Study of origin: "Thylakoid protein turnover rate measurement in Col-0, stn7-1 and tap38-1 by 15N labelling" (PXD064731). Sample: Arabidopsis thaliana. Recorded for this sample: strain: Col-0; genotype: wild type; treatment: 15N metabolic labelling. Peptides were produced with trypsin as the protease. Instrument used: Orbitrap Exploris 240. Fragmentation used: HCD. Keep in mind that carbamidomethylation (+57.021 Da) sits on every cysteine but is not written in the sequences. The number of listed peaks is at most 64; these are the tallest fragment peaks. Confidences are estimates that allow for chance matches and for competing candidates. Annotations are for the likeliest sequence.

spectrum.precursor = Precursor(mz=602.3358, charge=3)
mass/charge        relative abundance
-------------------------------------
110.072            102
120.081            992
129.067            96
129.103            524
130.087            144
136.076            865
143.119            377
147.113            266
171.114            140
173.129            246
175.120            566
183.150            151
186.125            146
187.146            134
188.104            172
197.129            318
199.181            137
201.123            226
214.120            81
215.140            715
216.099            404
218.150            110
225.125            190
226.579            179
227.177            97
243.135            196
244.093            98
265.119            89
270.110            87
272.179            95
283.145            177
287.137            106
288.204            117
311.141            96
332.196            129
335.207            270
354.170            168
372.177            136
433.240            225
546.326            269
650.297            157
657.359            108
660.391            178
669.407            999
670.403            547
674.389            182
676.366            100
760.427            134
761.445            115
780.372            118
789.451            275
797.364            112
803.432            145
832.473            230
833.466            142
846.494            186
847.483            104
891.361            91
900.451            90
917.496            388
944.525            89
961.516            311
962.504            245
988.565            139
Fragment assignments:
- 147.11: y1
- 218.15: y2
- 332.20: y3
- 433.24: y4
- 546.33: y5
- 674.39: y6
- 803.43: y7
- 789.45: b7
- 129.10: y1-H2O
- 130.09: y1-NH3
- 201.12: y2-NH3
- 657.36: y6-NH3
- 900.45: y8-NH3
- 287.14: TNA internal
- 120.08: immonium F
Putative peptide: LKDTIFAVNEQLTNAK [0.99]
Formula: C80H133N21O26
Monoisotopic mass: 1803.9731 Da
Share of listed intensity explained: 26%
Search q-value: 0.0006